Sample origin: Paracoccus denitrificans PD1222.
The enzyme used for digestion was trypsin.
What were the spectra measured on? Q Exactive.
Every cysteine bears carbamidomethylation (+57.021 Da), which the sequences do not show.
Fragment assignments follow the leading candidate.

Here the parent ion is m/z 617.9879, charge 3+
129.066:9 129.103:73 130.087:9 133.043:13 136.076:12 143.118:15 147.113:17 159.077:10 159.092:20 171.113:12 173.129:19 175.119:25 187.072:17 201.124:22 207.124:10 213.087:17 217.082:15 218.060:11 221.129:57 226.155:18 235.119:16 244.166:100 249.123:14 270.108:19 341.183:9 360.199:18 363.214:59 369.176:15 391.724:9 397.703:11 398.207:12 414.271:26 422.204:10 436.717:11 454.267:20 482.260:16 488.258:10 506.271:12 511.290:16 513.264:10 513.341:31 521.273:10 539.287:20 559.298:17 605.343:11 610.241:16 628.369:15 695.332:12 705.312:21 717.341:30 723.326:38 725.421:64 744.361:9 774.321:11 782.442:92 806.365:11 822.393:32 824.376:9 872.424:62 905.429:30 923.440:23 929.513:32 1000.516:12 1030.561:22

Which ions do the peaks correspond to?
147.113  y1 +K
244.166  y2 +P
414.271  y4 +GL
513.341  y5 +V
628.369  y6 +D
725.421  y7 +P
363.214  y7(2+)
782.442  y8 +G
391.724  y8(2+)
929.513  y9 +F
1030.561  y10 +T
218.060  b2 +GC
610.241  b6
723.326  b7 +L
822.393  b8 +V
923.440  b9 +T
129.103  y1-H2O
130.087  y1-NH3
226.155  y2-H2O
705.312  b7-H2O
905.429  b9-H2O
695.332  a7
143.118  internal GL-CO
159.077  internal GT
171.113  internal GL
173.129  internal VT-CO
201.124  internal VT
207.124  internal PH-CO
213.087  internal PD
221.129  internal TF-CO
235.119  internal PH
249.123  internal TF
270.108  internal GPD
369.176  internal GPDV
482.260  internal PDVGL
506.271  internal PHGTL
605.343  internal PHGTLV
133.043  immonium C(cam)

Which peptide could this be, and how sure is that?
GCPHGTLVTFGPDVGLPK (confidence 0.99)

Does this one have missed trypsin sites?
None present.

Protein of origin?
2,3-bisphosphoglycerate-independent phosphoglycerate mutase (gpmI, A1B4Z9), residues 40 to 57.